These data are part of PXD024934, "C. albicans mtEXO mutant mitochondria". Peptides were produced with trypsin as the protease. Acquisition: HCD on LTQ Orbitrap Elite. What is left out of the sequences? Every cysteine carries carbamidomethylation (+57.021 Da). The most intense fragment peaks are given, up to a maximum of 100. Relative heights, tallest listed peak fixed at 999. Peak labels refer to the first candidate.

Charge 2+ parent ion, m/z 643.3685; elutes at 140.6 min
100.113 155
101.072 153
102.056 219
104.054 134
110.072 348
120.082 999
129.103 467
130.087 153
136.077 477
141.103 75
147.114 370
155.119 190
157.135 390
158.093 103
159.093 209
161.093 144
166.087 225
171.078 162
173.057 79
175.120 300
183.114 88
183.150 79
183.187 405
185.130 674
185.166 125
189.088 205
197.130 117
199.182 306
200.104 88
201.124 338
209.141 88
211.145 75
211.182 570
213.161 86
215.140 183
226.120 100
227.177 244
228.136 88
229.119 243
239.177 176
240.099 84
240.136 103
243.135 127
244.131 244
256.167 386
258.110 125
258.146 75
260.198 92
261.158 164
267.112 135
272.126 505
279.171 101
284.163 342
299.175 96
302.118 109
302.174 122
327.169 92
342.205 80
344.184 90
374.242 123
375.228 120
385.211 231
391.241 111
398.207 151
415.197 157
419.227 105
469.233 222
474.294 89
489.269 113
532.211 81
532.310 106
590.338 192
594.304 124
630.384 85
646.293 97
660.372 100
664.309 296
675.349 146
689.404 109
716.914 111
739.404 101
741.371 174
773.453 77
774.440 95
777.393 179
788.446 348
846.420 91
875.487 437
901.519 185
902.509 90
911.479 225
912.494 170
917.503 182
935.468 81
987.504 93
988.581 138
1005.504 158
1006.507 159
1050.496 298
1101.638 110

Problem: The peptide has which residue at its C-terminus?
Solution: Lysine, K.

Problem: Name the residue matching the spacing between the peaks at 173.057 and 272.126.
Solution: Gap: 99.069 | Match: valine (V) | Residue mass: 99.068

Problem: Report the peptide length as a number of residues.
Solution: Number of residues: 11.

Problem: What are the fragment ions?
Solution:
- 147.114: y1 +K
- 261.158: y2 +N
- 374.242: y3 +L
- 489.269: y4 +D
- 675.349: y5 +W
- 901.519: y7 +IL
- 173.057: b2 +DG
- 272.126: b3 +V
- 385.211: b4 +I
- 912.494: b8
- 129.103: y1-H2O
- 130.087: y1-NH3
- 244.131: a3
- 159.093: immonium W

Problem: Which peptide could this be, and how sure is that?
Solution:
* DGVIILWDLNK, 0.90

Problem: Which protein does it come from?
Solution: Small ribosomal subunit protein RACK1 (ASC1, P83774), residues 214 to 224.